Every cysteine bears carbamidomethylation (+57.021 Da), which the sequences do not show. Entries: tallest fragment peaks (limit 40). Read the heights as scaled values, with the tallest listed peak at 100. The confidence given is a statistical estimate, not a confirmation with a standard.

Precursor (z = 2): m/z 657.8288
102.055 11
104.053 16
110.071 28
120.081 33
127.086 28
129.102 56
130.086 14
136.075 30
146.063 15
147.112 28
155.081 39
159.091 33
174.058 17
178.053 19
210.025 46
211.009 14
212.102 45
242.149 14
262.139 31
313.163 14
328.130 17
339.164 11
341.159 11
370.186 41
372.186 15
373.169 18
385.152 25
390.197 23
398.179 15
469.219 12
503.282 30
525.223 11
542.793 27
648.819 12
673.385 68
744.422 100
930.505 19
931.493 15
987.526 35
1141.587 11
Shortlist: {"(ac)-MGPGWAGLLQDK": "99%"}
Chemical formula: C59H91N15O17S; Calculated monoisotopic mass: 1313.6438 Da; Mass error: -0.6 ppm; Intensity explained: 75%; Observed mass: 1313.643 Da
Assigned peaks: 104.053 is Imm-M | 127.086 is int GP-CO | 129.102 is y1-H2O | 130.086 is y1-NH3 | 146.063 is a1 | 147.112 is y1 | 155.081 is int GP | 159.091 is Imm-W | 174.058 is b1 | 212.102 is int GPG | 242.149 is int LQ | 262.139 is y2 | 328.130 is b3 | 341.159 is int PGW | 372.186 is y3-H2O | 373.169 is y3-NH3 | 385.152 is b4 | 390.197 is y3 | 398.179 is int GPGW | 469.219 is int PGWAG | 503.282 is y4 | 542.793 is y10(2+) | 648.819 is parent-H2O(2+) | 673.385 is y6 | 744.422 is y7 | 930.505 is y8 | 931.493 is y8 M+1 | 987.526 is y9 | 1141.587 is y11

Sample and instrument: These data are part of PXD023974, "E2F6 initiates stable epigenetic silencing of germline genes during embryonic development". The sample under study is from Mus musculus. Spectra from Q Exactive Plus.